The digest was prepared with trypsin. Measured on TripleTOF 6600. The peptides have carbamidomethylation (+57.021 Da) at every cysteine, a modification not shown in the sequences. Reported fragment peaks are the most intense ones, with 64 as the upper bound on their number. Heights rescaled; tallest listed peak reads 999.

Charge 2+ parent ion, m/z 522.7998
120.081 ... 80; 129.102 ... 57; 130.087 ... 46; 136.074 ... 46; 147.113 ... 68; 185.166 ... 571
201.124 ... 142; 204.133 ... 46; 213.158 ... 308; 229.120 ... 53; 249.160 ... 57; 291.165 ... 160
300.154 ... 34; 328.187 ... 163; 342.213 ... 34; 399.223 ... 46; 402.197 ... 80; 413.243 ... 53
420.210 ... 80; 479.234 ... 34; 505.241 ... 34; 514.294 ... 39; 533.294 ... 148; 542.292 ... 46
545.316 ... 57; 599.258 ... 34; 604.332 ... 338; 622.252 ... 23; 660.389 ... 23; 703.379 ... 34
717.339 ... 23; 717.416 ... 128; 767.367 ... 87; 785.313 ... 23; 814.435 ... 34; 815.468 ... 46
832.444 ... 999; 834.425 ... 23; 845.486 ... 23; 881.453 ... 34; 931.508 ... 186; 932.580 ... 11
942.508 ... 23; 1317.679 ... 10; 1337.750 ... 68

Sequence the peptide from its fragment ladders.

The 2+ precursor ion, m/z 522.7998, has neutral mass 1043.585 Da.

y-ion series, C-terminus onward, starting at 19.018 (water plus a proton):
y1 147.113: +128.095 = K
y2 204.133: +57.020 = G
y3 291.165: +87.032 = S
y4 420.210: +129.045 = E
y5 533.294: +113.084 = L/I
y6 604.332: +71.038 = A
y7 717.416: +113.084 = L/I
y8 832.444: +115.028 = D
y9 931.508: +99.064 = V
What remains between the final y ion and the whole peptide (MH+)? 113.08 = L/I

b ladder from the N-terminus, baseline proton = 1.007:
b2 213.158: +212.151 = possibly L/I + V (order not shown)
b3 328.187: +115.029 = D

With a calculated mass of 1043.586 Da, LVDLALESGK is the matched peptide. Telling L from I takes more than these masses.

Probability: 99%
Fragment matches: 129.10: y(1)-18; 130.09: y(1)-17; 147.11: y(1); 185.17: a(2); 201.12: DL-28 internal; 204.13: y(2); 213.16: b(2); 229.12: DL internal; 291.17: y(3); 300.15: DLA internal; 328.19: b(3); 399.22: VDLA internal; 402.20: y(4)-18; 413.24: DLAL internal; 420.21: y(4); 514.29: p-17^2+; 533.29: y(5); 604.33: y(6); 717.42: y(7); 814.44: y(8)-18; 832.44: y(8); 931.51: y(9)